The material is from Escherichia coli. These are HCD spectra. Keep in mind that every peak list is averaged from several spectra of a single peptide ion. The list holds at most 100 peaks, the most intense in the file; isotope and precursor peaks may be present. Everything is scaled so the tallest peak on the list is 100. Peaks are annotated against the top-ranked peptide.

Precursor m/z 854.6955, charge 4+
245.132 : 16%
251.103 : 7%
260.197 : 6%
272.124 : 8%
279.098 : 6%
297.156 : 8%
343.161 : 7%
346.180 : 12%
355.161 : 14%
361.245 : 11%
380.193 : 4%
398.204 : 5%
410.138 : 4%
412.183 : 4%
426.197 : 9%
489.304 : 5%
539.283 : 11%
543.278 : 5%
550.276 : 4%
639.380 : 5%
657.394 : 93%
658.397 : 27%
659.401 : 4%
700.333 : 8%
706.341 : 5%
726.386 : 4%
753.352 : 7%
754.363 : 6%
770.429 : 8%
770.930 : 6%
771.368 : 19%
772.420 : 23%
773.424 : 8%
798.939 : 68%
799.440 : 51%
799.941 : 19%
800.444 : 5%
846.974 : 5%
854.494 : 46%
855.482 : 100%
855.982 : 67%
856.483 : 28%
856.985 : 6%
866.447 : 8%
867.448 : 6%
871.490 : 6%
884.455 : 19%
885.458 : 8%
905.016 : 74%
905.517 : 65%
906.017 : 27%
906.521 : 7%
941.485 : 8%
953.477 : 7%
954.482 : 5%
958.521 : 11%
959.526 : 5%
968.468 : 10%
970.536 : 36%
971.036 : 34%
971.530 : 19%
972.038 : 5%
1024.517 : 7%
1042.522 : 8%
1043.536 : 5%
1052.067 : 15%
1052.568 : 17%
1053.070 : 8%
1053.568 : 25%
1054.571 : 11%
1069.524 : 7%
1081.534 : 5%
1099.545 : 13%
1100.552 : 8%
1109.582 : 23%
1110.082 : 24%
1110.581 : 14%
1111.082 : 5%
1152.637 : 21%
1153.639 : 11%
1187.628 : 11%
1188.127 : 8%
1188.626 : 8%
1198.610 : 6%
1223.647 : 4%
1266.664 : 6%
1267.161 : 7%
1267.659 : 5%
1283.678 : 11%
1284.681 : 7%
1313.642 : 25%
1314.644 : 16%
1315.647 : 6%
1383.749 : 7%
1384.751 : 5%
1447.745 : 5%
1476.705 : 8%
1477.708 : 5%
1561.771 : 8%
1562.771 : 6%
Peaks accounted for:
m/z 657.394: y6
m/z 905.016: y17²⁺
m/z 798.939: y15²⁺
m/z 905.517: y17²⁺+i
m/z 799.440: y15²⁺+i
m/z 970.536: y18²⁺
m/z 971.036: y18²⁺+i
m/z 658.397: y6+i
m/z 906.017: y17²⁺+2i
m/z 1313.642: b13
m/z 1110.082: y20²⁺+i
m/z 772.420: y7
m/z 1109.582: y20²⁺
m/z 971.530: y18²⁺+2i
m/z 884.455: b8
m/z 799.941: y15²⁺+2i
m/z 771.368: b7
m/z 1052.568: y19²⁺+i
m/z 245.132: b2
m/z 1314.644: b13+i
m/z 1052.067: y19²⁺
m/z 1110.581: y20²⁺+2i
m/z 355.161: internal PEQ
m/z 1099.545: b11
m/z 346.180: b3
m/z 539.283: internal PEQAL
m/z 958.521: y9
m/z 1187.628: y11
m/z 361.245: y3
m/z 426.197: internal PEQA
m/z 866.447: b8-H2O
m/z 770.429: y14²⁺
m/z 1053.070: y19²⁺+2i
m/z 773.424: y7+i
m/z 1100.552: b11+i
m/z 272.124: internal GVD
m/z 1042.522: b10
m/z 700.333: b6
m/z 1476.705: b14
m/z 885.458: b8+i
m/z 297.156: internal PAQ
m/z 1188.626: y11+i
m/z 251.103: internal DY-CO
m/z 1383.749: y13
m/z 1024.517: b10-H2O
m/z 906.521: y17²⁺+3i
m/z 1267.161: y24²⁺+i
m/z 953.477: b9-H2O
m/z 343.161: internal AGVD
m/z 871.490: y8
m/z 1266.664: y24²⁺
m/z 279.098: internal DY
m/z 770.930: y14²⁺+i
m/z 1315.647: b13+2i
m/z 1198.610: b12
m/z 260.197: y2
m/z 867.448: b8-H2O+i
m/z 1477.708: b14+i
m/z 1081.534: b11-H2O
m/z 959.526: y9+i
m/z 954.482: b9-H2O+i
m/z 1043.536: b10+i
m/z 972.038: y18²⁺+3i
m/z 1267.659: y24²⁺+2i
m/z 398.204: internal PAQT
m/z 1384.751: y13+i
m/z 639.380: y6-H2O
m/z 1111.082: y20²⁺+3i
m/z 489.304: y4
m/z 800.444: y15²⁺+3i
m/z 846.974: y16-NH3²⁺
m/z 659.401: y6+2i
m/z 410.138: internal DYM
m/z 412.183: internal DPAQ
First choice: IMTPEQALSAGVDYMVIGRPVTQSVDPAQTLK
Confidence in the match: firm
Not ruled out: none
PTMs: none
Molecular formula: C149H247N39O48S2
Bond coverage: 22 of 31
Protein: Orotidine 5'-phosphate decarboxylase (pyrF, P08244)
Protein positions: 204-235
Species: Escherichia coli
Stretches of unproven order: I1-M2, P4-Q6, S9-A10, V16-I17, P20-V21, T22-Q23, P27-A28, L31-K32